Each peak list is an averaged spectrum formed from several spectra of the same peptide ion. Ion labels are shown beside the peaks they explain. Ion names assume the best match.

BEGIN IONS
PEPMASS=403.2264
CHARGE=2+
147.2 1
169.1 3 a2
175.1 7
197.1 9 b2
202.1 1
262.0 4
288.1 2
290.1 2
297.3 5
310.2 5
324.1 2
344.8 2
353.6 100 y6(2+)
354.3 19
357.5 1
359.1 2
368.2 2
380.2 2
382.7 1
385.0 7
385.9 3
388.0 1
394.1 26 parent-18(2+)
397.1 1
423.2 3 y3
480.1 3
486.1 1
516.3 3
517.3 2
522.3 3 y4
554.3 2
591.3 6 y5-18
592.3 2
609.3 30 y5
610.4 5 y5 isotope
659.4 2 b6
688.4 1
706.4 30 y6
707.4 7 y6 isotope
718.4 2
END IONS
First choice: VPSVFEK
Assignment confidence: very high, 98%
Mods: none; Calculated mass: 804.4382 Da; Protein match: Signal peptidase complex catalytic subunit sec11 (sec11, O74323)

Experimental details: Material from Schizosaccharomyces pombe was analysed. Fragmentation type: CID. Fragment tolerance: 0.5 m/z.